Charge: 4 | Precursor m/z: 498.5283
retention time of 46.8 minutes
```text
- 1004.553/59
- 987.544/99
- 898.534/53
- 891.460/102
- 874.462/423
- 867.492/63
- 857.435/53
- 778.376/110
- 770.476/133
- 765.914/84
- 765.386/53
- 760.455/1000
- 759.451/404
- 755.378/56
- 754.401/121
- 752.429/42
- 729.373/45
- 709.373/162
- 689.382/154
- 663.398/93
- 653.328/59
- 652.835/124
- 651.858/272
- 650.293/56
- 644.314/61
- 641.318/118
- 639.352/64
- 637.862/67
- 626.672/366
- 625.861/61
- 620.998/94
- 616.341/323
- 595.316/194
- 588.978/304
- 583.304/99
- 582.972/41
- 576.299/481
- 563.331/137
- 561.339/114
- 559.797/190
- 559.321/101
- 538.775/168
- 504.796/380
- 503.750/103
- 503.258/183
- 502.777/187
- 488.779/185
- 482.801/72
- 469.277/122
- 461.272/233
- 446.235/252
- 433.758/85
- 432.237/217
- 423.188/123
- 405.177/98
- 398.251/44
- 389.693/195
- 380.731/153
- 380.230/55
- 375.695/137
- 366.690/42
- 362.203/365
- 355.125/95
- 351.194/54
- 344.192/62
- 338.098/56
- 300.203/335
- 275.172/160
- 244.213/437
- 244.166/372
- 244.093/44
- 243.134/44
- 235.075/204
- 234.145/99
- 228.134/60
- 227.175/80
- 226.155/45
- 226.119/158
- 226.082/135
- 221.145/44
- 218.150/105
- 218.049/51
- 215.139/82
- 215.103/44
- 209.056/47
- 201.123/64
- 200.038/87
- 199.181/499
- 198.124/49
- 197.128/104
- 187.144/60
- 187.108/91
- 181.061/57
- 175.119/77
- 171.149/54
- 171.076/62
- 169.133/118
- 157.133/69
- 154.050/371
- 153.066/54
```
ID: IIQRPVC(cam)HLNAIDVSGAK
Conf.: 99%
PTMs: carbamidomethylation on C7; Monoisotopic mass: 1990.0782 Da; Protein's organism: Entamoeba histolytica; Precursor neutral mass: 1990.084 Da; Order taken from the database: Q3-C7, A17-K18
Fragment ions: 199.181 (a2); 201.123 (y2-NH3); 218.150 (y2); 227.175 (b2); 275.172 (y3); 344.192 (y4-H2O); 362.203 (y4); 398.251 (int. IQR); 461.272 (y5); 502.777 (b8^2); 559.321 (b9^2); 576.299 (y6); 588.978 (y16^3); 616.341 (b10^2); 626.672 (y17^3); 651.858 (b11^2); 689.382 (y7); 765.914 (b13^2); 857.435 (y9-NH3); 867.492 (b7); 874.462 (y9); 987.544 (y10); 1004.553 (b8)

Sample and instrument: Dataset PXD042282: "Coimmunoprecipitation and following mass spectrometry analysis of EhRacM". Sample origin: Entamoeba histolytica HM-1:IMSS. Sample conditions: strain: HM-1:IMSS; material: trophozoites; genotype: empty vector (pEhEx-HA mock); treatment: DSP crosslinking; medium: BIS medium; extract: anti-HA co-immunoprecipitation eluate. Protein cleavage by trypsin. The mass spectrometer used for acquisition was Orbitrap Fusion Lumos.